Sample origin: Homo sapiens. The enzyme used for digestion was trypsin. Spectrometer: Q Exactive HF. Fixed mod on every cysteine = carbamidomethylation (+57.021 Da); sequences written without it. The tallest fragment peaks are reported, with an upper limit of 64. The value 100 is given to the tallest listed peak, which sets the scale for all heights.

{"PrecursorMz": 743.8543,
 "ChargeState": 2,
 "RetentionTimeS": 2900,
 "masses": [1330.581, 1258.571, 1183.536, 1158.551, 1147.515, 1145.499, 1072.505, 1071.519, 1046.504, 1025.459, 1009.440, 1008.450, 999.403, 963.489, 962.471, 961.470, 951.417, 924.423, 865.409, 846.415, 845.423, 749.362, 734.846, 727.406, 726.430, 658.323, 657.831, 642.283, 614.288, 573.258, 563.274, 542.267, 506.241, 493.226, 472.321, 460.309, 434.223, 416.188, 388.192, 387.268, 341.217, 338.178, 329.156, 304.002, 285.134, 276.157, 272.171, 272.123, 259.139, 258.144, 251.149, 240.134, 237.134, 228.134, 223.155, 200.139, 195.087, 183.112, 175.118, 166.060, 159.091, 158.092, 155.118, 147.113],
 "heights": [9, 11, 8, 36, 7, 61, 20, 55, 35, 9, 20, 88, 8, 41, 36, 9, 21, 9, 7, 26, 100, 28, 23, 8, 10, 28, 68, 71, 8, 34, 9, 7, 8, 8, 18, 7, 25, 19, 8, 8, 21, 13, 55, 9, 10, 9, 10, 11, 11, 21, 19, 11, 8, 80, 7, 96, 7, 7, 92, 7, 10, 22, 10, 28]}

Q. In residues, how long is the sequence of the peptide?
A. It contains 13 residues.

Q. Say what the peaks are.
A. y1-NH3 = 158.092; W immonium = 159.091; y1 = 175.118; y2-NH3 = 259.139; b3 = 329.156; a4 = 388.192; b4 = 416.188; a6 = 614.288; b6 = 642.283; y11^2 = 657.831; p-H2O^2 = 734.846; y7 = 845.423; b9 = 924.423; b10 = 1025.459; y9 = 1071.519; y10 = 1158.551

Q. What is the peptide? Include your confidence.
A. GDRSPEPGQTWTR 99%